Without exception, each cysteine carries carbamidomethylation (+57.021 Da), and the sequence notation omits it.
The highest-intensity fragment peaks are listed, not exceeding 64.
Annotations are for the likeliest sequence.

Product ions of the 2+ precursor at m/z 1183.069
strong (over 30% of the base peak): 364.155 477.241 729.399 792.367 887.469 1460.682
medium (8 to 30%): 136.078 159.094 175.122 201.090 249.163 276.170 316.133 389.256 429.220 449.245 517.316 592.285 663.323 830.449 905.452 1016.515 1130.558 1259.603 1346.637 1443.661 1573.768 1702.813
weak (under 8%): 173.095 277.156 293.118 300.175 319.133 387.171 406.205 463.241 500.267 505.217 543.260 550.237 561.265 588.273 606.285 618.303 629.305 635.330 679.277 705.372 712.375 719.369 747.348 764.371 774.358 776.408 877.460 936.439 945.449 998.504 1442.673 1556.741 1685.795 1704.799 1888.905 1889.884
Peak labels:
136.078	Y immonium
159.094	W immonium
173.095	a2
175.122	y1
201.090	b2
249.163	int YI-CO
276.170	y2
277.156	int YI
293.118	int EY
300.175	int IW
316.133	int WE
364.155	b3
389.256	y3
406.205	int EYI
429.220	int IWE
449.245	a4
463.241	int YIW
477.241	b4
517.316	y4
543.260	int WEIN
592.285	int EYIW
635.330	a5
663.323	b5
712.375	y6-NH3
729.399	y6
764.371	a6
774.358	b6-H2O
792.367	b6
830.449	y7
877.460	a7
887.469	y8
905.452	b7
936.439	y16-NH3 2+
998.504	y9-H2O
1016.515	y9
1130.558	y10
1259.603	y11
1346.637	y12
1442.673	y13-H2O
1443.661	y13-NH3
1460.682	y13
1556.741	y14-NH3
1573.768	y14
1685.795	y15-NH3
1702.813	y15
1888.905	y16
Rank 1: AEYIWEINSENEGTPDQLTR
Estimated confidence: 99%
Molecular formula: C102H153N27O38 | Explained intensity: 92% | Bond coverage: 17 of 19 | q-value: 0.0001 | Protein: Metal ABC transporter substrate-binding protein (BTBSAS_40079, A0A1D2LM45) | Residues: 227-246 | Organism: Brochothrix thermosphacta

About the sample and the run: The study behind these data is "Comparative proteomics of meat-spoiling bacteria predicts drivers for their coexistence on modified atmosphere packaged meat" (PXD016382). Conditions of this sample: material: bacterial cells; medium: meat simulation medium; time: exponential growth phase. Proteins were proteolysed with trypsin. Recorded with HCD fragmentation (instrument: Q Exactive HF-X).